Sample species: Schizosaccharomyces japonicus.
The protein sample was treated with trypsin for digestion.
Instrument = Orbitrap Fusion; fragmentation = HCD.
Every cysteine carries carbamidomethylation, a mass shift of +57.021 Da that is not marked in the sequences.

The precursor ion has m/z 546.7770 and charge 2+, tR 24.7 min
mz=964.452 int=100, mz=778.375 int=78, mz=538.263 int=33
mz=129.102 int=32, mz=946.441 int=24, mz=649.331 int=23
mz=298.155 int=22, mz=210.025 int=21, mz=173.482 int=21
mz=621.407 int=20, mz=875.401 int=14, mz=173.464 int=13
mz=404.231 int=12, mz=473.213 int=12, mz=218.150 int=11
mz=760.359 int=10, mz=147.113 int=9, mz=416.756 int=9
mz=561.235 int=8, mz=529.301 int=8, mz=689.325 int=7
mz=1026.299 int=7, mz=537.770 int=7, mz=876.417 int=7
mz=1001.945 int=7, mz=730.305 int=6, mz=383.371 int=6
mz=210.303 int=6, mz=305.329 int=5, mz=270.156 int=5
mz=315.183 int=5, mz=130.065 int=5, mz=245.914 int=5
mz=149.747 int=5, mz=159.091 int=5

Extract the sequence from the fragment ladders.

The precursor ion at m/z 546.7770 carries charge 2+, so its neutral mass is 1091.539 Da.

For the y series, read from the C-terminus and start from water plus a proton (19.018):
y1 147.113: +128.095 = K
y2 218.150: +71.037 = A
y3 404.231: +186.081 = W
y? 649.331: +245.100 = maybe M + N; order not shown
y? 778.375: +129.044 = E
y? 964.452: +186.077 = W
Subtract the last y ion from the whole peptide (MH+): 128.09 = K

Reading from the N-terminal end, the b series starts at a proton (1.007):
b2 315.183: +314.176 = maybe K + W; order not shown
b? 689.325: +374.142 = a stretch that the mass alone does not identify
b? 875.401: +186.076 = W
b? 946.441: +71.040 = A
Interval from the last b ion to the full peptide (MH+ less H2O): 128.10 = K

From these steps alone: KWE[245.100]WAK.

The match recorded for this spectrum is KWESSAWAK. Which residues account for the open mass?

245.100 = SSA (calculated 245.101)
Calculated mass 1091.540 Da; observed 1091.539 Da.

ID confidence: 0.99
Assigned peaks: 147.113 y1; 218.150 y2; 404.231 y3; 649.331 y6; 778.375 y7; 964.452 y8; 315.183 b2; 689.325 b6; 875.401 b7; 946.441 b8; 129.102 y1-H2O; 760.359 y7-H2O; 298.155 b2-NH3; 537.770 precursor-H2O(2+); 538.263 precursor-NH3(2+); 159.091 immonium W